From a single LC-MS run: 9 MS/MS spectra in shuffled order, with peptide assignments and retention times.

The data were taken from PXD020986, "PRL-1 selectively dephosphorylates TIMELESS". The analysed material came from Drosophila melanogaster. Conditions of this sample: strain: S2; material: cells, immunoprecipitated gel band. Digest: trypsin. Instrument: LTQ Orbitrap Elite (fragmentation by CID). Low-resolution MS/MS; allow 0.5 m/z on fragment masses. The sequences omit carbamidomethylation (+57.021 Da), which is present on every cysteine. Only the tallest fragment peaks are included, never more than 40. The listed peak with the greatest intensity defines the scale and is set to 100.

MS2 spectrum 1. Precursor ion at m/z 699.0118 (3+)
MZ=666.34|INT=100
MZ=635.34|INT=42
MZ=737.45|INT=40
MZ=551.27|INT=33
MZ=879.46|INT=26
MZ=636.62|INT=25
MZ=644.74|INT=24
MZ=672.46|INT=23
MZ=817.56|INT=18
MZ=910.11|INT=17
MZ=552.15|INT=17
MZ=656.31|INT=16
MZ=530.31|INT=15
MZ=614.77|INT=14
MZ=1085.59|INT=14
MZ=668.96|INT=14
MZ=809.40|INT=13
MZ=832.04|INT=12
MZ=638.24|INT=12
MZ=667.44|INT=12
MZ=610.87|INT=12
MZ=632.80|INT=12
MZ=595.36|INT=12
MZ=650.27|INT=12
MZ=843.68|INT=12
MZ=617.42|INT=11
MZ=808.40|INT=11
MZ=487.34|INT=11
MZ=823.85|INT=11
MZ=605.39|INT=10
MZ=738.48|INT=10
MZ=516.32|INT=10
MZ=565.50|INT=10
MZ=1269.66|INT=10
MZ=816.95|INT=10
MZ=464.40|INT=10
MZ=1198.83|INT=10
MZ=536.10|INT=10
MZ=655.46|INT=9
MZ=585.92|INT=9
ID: EFSVNLLHYLAAADSAM[Oxidation]AR (very high)
Peak identities:
464.40  y4
551.27  y5
635.34  b11-H2O(2+)
644.74  b11(2+)
656.31  y18(3+)
666.34  y6
667.44  y6 13C
672.46  b6-H2O
737.45  y7
738.48  y7 13C
808.40  y8
879.46  y9
910.11  y17(2+)
1085.59  b9-H2O
1269.66  b11-H2O
RT: 68.3 min

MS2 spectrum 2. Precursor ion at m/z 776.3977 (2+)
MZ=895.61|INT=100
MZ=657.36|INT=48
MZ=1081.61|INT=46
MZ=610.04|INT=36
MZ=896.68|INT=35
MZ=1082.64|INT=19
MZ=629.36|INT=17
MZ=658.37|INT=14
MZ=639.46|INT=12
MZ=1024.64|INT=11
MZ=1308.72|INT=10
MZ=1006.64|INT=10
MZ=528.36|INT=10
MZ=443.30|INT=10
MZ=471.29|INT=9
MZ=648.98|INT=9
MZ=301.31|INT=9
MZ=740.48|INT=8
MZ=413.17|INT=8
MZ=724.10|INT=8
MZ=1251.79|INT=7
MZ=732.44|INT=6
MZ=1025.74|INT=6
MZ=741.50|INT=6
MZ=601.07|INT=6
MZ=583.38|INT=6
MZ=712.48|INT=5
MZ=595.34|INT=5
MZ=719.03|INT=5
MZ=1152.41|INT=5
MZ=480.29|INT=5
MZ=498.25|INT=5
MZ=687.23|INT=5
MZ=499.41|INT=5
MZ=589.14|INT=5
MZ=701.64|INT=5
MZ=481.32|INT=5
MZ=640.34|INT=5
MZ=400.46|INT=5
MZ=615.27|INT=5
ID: YGLHGEPGQNVVGPK (very high)
Peak identities:
301.31  y3
400.46  y4
443.30  a4
471.29  b4
499.41  y5
528.36  b5
601.07  y12-H2O(2+)
610.04  y12(2+)
629.36  a6
639.46  b6-H2O
657.36  b6
658.37  b6 13C
895.61  y9
896.68  y9 13C
1006.64  y10-H2O
1024.64  y10
1025.74  y10 13C
1081.61  y11
1082.64  y11 13C
1251.79  b12
1308.72  b13
RT: 31.9 min

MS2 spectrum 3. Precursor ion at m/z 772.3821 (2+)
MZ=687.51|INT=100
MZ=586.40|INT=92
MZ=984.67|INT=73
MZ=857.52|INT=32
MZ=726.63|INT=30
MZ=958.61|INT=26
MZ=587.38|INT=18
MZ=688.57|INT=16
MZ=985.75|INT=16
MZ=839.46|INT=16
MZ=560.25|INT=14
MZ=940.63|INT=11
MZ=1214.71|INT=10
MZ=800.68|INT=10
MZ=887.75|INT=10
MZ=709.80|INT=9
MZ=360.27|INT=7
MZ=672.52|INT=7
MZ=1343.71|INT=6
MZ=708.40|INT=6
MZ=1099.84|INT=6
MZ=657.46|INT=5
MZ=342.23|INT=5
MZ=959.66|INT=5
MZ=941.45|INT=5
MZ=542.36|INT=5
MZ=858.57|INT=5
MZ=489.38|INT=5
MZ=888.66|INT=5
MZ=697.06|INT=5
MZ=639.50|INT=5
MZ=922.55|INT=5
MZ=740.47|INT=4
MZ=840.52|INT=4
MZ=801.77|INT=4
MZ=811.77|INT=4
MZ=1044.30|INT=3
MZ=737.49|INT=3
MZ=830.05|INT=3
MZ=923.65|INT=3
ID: SIEDDPSITPGSVAR (very high)
Peak identities:
489.38  y5
542.36  b5-H2O
560.25  b5
586.40  y6
587.38  y6 13C
639.50  b6-H2O
657.46  b6
672.52  y13(2+)
687.51  y7
688.57  y7 13C
800.68  y8
801.77  y8 13C
839.46  b8-H2O
840.52  b8-H2O 13C
857.52  b8
858.57  b8 13C
887.75  y9
888.66  y9 13C
940.63  b9-H2O
941.45  b9-H2O 13C
958.61  b9
959.66  b9 13C
984.67  y10
985.75  y10 13C
1099.84  y11
1214.71  y12
1343.71  y13
RT: 36.6 min

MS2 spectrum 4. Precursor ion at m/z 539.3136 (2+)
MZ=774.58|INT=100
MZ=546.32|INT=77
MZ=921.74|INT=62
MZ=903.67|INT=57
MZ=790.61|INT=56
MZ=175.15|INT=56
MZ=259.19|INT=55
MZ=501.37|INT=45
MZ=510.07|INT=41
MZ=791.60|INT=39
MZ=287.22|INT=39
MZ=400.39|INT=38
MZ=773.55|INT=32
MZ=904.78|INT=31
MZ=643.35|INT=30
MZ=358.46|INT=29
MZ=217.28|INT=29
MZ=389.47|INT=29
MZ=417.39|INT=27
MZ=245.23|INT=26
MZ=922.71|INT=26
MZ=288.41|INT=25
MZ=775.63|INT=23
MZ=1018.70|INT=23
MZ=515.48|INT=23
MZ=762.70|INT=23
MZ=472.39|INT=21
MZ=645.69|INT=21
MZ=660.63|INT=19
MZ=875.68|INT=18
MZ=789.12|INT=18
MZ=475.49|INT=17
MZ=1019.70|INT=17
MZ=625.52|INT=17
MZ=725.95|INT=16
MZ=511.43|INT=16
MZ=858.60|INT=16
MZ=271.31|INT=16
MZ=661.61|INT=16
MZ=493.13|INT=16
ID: RFLEPFLR (very high)
Peak identities:
175.15  y1
271.31  y2-NH3
287.22  b2-NH3
389.47  a3
400.39  b3-NH3
417.39  b3
515.48  y4-NH3
546.32  b4
625.52  b5-H2O
643.35  b5
773.55  b6-NH3
774.58  y6
775.63  y6 13C
790.61  b6
875.68  a7
903.67  b7
904.78  b7 13C
921.74  y7
922.71  y7 13C
RT: 51.7 min

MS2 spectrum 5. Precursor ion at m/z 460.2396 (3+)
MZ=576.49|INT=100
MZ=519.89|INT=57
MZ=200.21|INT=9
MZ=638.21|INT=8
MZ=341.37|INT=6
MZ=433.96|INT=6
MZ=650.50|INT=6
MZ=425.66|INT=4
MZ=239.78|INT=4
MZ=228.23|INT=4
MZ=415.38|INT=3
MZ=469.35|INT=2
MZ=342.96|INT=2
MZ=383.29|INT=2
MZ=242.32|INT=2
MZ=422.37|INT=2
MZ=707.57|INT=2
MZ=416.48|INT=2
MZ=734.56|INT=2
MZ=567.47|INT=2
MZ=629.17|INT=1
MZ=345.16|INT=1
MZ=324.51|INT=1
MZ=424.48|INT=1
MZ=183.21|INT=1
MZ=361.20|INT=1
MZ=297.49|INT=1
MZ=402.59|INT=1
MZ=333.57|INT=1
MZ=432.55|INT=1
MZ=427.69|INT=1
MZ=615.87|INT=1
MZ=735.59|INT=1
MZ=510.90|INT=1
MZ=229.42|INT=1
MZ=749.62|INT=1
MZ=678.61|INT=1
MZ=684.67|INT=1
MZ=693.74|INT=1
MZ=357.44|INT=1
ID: NLITATGDDFRR (very high)
Peak identities:
200.21  a2
228.23  b2
239.78  y3(2+)
341.37  b3
433.96  y7(2+)
519.89  y9(2+)
576.49  y10(2+)
RT: 42.4 min

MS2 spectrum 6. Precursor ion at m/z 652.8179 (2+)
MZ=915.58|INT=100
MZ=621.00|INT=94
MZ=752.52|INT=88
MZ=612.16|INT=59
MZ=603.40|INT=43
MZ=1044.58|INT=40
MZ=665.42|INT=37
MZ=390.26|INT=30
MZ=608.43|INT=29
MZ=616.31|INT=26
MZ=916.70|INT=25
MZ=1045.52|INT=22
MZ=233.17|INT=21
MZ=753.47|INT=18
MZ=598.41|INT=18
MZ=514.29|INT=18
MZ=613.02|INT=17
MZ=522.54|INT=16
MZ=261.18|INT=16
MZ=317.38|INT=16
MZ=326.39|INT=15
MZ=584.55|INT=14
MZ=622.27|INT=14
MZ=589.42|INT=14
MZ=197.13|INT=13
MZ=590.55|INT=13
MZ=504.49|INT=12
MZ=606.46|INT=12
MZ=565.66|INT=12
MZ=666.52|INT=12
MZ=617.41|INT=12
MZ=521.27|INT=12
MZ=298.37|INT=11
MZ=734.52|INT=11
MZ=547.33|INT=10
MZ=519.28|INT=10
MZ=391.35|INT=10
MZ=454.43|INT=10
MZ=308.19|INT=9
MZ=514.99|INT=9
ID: M[Oxidation]LEYSGPGHGIK (very high)
Peak identities:
233.17  a2
261.18  b2
317.38  y3
390.26  b3
391.35  b3 13C
454.43  y4
608.43  y6
622.27  b5-H2O
665.42  y7
666.52  y7 13C
752.52  y8
753.47  y8 13C
915.58  y9
916.70  y9 13C
1044.58  y10
1045.52  b10
RT: 29.9 min

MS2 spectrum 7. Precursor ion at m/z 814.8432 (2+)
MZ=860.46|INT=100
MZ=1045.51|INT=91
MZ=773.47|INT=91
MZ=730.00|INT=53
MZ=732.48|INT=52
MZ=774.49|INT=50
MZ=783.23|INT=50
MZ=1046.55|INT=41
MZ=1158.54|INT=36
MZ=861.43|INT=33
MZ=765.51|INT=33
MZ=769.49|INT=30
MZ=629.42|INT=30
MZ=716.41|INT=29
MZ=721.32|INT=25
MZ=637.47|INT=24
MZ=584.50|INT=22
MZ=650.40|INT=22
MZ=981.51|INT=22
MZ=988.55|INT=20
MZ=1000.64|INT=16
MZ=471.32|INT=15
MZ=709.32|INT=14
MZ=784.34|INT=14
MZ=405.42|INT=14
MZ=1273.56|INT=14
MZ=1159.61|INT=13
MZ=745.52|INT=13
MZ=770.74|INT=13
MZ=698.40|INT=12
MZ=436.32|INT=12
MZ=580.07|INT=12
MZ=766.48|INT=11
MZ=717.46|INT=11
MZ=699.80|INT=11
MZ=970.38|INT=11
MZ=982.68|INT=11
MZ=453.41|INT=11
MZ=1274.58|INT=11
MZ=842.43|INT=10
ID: AVGQDLGQSGSCM[Oxidation]M[Oxidation]R (very high)
Peak identities:
453.41  b5-H2O
471.32  b5
580.07  y10(2+)
584.50  b6
629.42  y4
637.47  y11(2+)
698.40  y5-H2O
716.41  y5
717.46  y5 13C
730.00  y13(2+)
769.49  b8
773.47  y6
774.49  y6 13C
842.43  y7-H2O
860.46  y7
861.43  y7 13C
988.55  y8
1000.64  b11
1045.51  y9
1046.55  y9 13C
1158.54  y10
1159.61  y10 13C
1273.56  y11
1274.58  y11 13C
RT: 22.3 min

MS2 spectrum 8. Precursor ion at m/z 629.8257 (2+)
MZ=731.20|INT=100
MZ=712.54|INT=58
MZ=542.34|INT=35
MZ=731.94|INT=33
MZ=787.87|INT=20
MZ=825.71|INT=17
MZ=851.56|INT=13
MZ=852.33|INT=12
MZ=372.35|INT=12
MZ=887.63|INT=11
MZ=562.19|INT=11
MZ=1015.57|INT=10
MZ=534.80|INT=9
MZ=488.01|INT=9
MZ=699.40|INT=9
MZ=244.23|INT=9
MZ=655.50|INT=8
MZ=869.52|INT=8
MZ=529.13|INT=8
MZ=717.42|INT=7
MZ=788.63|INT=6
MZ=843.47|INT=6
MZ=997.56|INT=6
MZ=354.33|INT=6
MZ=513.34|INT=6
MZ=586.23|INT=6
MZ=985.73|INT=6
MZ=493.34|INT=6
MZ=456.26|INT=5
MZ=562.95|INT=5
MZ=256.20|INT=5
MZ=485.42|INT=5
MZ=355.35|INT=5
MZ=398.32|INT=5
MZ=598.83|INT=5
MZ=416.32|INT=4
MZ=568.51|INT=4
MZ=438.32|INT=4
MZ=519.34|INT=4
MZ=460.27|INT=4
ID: DGTCLGLGIQPK (very high)
Peak identities:
244.23  y2
256.20  b3-H2O
354.33  y3-H2O
372.35  y3
416.32  b4-H2O
485.42  y4
493.34  y9(2+)
519.34  a5
542.34  y5
586.23  b6-H2O
655.50  y6
699.40  b7-H2O
712.54  y7
717.42  b7
825.71  y8
869.52  b9-H2O
887.63  b9
985.73  y9
997.56  b10-H2O
1015.57  b10
RT: 41.6 min

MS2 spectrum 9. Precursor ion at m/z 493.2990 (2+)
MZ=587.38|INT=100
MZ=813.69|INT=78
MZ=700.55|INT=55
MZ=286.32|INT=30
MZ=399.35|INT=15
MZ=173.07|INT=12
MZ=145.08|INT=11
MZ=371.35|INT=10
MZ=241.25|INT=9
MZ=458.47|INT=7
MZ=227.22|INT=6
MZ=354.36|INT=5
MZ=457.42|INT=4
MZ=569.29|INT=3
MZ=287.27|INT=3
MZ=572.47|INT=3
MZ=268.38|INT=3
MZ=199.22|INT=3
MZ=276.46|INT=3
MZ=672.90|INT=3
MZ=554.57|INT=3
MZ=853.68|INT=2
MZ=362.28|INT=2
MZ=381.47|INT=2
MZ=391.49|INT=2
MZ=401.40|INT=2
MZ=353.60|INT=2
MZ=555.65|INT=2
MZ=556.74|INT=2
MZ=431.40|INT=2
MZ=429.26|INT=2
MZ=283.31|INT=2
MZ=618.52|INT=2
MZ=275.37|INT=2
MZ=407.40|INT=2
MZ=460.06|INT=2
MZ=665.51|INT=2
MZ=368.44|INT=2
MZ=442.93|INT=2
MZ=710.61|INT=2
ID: TALLPTLEK (very high)
Peak identities:
145.08  a2
173.07  b2
268.38  b3-H2O
276.46  y2
286.32  b3
371.35  y3-H2O or a4
381.47  b4-H2O
399.35  b4
407.40  y7(2+)
587.38  y5
700.55  y6
710.61  b7
813.69  y7
RT: 46.3 min